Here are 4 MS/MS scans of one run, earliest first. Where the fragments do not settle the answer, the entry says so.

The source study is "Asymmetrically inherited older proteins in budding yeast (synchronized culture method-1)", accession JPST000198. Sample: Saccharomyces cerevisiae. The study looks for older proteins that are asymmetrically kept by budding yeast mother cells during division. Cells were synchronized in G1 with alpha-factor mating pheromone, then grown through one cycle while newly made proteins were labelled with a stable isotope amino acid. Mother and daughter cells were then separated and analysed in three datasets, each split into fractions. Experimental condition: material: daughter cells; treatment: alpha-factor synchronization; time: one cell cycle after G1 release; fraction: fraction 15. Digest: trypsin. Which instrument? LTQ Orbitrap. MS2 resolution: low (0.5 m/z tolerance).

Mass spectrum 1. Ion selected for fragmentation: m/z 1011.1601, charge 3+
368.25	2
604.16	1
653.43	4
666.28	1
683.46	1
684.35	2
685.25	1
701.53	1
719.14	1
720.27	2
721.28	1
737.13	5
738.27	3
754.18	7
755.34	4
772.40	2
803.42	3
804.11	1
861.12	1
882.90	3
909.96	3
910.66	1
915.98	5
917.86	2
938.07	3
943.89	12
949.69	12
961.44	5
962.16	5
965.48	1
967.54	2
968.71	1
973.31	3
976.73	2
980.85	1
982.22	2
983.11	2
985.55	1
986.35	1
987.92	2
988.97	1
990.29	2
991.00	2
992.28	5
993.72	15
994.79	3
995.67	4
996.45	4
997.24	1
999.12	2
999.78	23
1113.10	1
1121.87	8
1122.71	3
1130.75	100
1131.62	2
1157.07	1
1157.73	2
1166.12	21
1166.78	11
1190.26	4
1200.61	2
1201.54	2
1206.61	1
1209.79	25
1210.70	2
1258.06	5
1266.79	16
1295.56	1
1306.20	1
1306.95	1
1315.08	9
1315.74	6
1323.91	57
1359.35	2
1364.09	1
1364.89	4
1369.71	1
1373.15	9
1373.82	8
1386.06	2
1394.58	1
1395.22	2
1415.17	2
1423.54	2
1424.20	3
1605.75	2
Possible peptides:
  NATVNNSAPIQSNDVHYNSNTHPIQAPK (99%)
Elemental formula: C128H199N41O45; Share of listed intensity explained: 59%; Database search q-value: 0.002
Fragment annotation:
- 653.43: y(6)
- 803.42: y(14)++
- 882.90: y(24)+++
- 915.98: y(25)+++
- 917.86: y(16)++
- 943.89: y(26)-H2O+++ or y(26)-NH3+++
- 949.69: y(26)+++
- 973.31: y(27)+++
- 1121.87: b(21)++ or y(20)-H2O++
- 1130.75: y(20)++
- 1166.12: y(21)++
- 1190.26: b(22)++
- 1209.79: y(22)++
- 1266.79: y(23)++
- 1315.08: y(24)-NH3++ or y(24)-H2O++
- 1323.91: y(24)++
- 1373.15: y(25)++

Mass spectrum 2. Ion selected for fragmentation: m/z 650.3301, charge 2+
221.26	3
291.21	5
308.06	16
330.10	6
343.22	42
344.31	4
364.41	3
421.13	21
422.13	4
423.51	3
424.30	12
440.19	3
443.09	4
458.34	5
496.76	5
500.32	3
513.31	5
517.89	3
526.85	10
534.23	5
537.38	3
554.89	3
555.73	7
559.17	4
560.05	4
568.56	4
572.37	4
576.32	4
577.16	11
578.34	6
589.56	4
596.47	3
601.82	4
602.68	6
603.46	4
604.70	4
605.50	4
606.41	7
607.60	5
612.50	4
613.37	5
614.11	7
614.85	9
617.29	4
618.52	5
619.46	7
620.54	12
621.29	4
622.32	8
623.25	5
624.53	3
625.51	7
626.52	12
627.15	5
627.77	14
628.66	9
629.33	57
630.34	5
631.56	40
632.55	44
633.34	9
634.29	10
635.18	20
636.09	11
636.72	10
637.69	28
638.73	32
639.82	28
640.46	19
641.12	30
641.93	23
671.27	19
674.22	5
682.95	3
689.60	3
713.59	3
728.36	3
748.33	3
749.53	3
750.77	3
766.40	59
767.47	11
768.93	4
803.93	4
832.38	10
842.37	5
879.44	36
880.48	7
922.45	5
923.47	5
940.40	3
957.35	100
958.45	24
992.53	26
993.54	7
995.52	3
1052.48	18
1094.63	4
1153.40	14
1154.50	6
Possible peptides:
  FC(+57.02)IIHGNDPVK (99%)
Elemental formula: C58H90N16O16S; Share of listed intensity explained: 46%; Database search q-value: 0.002
Fragment annotation:
- 308.06: b(2)
- 343.22: y(3)
- 421.13: b(3)
- 422.13: b(3) isotope
- 458.34: y(4)
- 534.23: b(4)
- 572.37: y(5)
- 577.16: b(10)++ or y(10)++
- 629.33: y(6)
- 630.34: y(6) isotope
- 641.12: parent-H2O++
- 671.27: b(5)
- 728.36: b(6)
- 748.33: y(7)-H2O
- 766.40: y(7)
- 767.47: y(7) isotope
- 842.37: b(7)
- 879.44: y(8)
- 880.48: y(8) isotope
- 940.40: b(8)-NH3
- 957.35: b(8)
- 958.45: b(8) isotope
- 992.53: y(9)
- 993.54: y(9) isotope
- 1153.40: b(10)
- 1154.50: b(10) isotope

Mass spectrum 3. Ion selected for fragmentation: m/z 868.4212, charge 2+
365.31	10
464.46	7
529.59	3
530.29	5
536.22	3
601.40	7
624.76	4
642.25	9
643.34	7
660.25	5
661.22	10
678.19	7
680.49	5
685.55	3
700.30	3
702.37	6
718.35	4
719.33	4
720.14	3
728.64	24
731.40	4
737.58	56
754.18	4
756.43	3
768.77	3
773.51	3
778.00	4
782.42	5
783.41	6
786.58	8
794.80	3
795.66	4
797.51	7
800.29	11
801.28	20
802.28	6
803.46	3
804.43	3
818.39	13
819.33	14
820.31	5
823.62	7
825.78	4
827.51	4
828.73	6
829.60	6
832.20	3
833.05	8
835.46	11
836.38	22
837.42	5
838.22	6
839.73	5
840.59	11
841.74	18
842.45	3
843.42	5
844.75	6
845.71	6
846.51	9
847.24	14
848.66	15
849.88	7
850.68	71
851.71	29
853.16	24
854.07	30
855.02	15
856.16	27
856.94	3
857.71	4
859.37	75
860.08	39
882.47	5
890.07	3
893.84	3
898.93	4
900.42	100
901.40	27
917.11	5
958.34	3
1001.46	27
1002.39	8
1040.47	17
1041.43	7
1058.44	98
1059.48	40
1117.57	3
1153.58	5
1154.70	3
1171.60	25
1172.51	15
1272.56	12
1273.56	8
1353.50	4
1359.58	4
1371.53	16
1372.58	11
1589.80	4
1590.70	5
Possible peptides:
  FDNSTLGTPTTHVSMK (99%)
Elemental formula: C74H118N20O26S; Share of listed intensity explained: 52%; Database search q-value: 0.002
Fragment annotation:
- 365.31: y(3)
- 601.40: y(5)
- 660.25: b(6)-H2O
- 661.22: b(6)-NH3
- 678.19: b(6)
- 702.37: y(6)
- 718.35: b(7)-NH3
- 737.58: y(14)++
- 794.80: y(15)++
- 818.39: b(8)-H2O
- 819.33: b(8)-NH3
- 820.31: b(8)-NH3 isotope
- 836.38: b(8)
- 837.42: b(8) isotope
- 859.37: parent-H2O++
- 882.47: y(8)-H2O
- 900.42: y(8)
- 901.40: y(8) isotope
- 1001.46: y(9)
- 1002.39: y(9) isotope
- 1040.47: y(10)-H2O
- 1058.44: y(10)
- 1059.48: y(10) isotope
- 1117.57: b(11)-H2O
- 1153.58: y(11)-H2O
- 1154.70: y(11)-H2O isotope
- 1171.60: y(11)
- 1172.51: y(11) isotope
- 1272.56: b(12) or y(12)
- 1359.58: y(13)
- 1371.53: b(13)
- 1372.58: b(13) isotope
- 1589.80: b(15)
- 1590.70: b(15) isotope

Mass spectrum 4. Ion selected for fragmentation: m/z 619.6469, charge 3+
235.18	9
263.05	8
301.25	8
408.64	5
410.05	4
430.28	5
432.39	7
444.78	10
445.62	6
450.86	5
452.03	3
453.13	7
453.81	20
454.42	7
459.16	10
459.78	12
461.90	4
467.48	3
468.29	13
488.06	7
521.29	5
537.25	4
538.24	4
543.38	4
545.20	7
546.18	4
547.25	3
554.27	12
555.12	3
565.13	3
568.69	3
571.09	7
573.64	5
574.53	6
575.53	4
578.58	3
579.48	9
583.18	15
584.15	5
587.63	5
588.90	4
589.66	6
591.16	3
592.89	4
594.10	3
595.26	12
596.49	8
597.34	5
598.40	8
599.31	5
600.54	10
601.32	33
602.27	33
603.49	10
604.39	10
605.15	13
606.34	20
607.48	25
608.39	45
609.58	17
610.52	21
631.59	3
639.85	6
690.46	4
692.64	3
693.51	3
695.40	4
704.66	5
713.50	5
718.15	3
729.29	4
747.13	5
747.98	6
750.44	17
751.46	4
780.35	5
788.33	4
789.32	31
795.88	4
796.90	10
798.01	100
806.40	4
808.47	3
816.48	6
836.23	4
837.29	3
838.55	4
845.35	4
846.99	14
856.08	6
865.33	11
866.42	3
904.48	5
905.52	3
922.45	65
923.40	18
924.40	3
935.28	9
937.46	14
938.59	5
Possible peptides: none found